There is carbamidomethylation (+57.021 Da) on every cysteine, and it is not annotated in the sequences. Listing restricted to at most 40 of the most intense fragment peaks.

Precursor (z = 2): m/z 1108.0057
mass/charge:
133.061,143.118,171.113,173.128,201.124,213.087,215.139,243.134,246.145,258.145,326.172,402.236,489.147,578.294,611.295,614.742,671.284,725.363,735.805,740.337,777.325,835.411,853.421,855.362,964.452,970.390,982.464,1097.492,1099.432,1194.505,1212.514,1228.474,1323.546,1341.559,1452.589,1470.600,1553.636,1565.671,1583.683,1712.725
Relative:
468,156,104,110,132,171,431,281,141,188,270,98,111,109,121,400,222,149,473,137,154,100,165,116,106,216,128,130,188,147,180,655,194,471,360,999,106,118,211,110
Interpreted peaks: 133.061 -> y1 +N, 246.145 -> y2 +I, 402.236 -> y4 +VG, 243.134 -> b2 +EI, 578.294 -> b5 +PTH, 725.363 -> b6 +F, 853.421 -> b7 +Q, 982.464 -> b8 +E, 1097.492 -> b9 +D, 1212.514 -> b10 +D, 1341.559 -> b11 +E, 671.284 -> b11(2+), 1470.600 -> b12 +E, 735.805 -> b12(2+), 1583.683 -> b13 +I, 1712.725 -> b14 +E, 835.411 -> b7-H2O, 964.452 -> b8-H2O, 1194.505 -> b10-H2O, 1323.546 -> b11-H2O, 1452.589 -> b12-H2O, 1565.671 -> b13-H2O, 215.139 -> a2, 143.118 -> internal-GI-CO, 171.113 -> internal-GI, 173.128 -> internal-TV-CO, 201.124 -> internal-TV, 258.145 -> internal-TVG, 489.147 -> internal-EDDE, 611.295 -> internal-PTHFQ, 740.337 -> internal-PTHFQE
Likeliest peptide: EIPTHFQEDDEEIETVGIN (prob. 0.99)
Modified residues: none
Calculated mass: 2213.9964 Da
Precursor mass error: +0.2 ppm
Share of listed intensity explained: 75%
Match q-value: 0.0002
Neutral mass: 2213.997 Da
Order taken from the database: E1-I2, P3-H5, V16-G17

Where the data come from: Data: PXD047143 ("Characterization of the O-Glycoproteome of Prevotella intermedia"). The material is from Prevotella intermedia ATCC 25611 = DSM 20706. Conditions of this sample: strain: ATCC 25611. Digest: trypsin. Acquired on Orbitrap Fusion Lumos.